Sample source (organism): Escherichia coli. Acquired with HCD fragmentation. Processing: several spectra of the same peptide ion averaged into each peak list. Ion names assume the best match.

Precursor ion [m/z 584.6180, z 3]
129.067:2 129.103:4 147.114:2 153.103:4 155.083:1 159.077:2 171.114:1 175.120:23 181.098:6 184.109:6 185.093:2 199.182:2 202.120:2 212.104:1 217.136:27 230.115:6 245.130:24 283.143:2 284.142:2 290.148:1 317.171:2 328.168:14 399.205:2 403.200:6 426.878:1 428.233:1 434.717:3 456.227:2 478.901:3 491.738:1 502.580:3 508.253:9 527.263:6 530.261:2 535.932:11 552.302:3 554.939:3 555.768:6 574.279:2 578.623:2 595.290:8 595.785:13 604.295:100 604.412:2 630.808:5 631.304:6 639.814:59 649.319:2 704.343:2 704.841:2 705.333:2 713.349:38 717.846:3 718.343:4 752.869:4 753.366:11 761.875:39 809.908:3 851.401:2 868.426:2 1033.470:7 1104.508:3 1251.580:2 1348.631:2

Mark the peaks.
175.120 is y1, 290.148 is y2, 868.426 is y7, 434.717 is y7++, 491.738 is y8++, 527.263 is y9++, 555.768 is y10++, 604.295 is y11++, 639.814 is y12++, 713.349 is y13++, 761.875 is y14++, 508.253 is y14+++, 129.067 is b2, 230.115 is b3, 428.233 is y3-H2O, 753.366 is y6-H2O, 851.401 is y7-NH3, 595.290 is y11-H2O++, 595.785 is y11-NH3++, 630.808 is y12-H2O++, 631.304 is y12-NH3++, 704.343 is y13-H2O++, 704.841 is y13-NH3++, 752.869 is y14-H2O++, 212.104 is b3-H2O, 456.227 is b5-H2O, 202.120 is a3, 578.623 is precursor-H2O+++, 155.083 is internal-PG, 159.077 is internal-GT, 217.136 is internal-PF-CO, 245.130 is internal-PF, 283.143 is internal-ANP, 403.200 is internal-GTPF, 705.333 is y13-NH3++ iso1

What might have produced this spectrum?
AGTPFAPGANPMHGRDR
Match confidence: very strong, 99%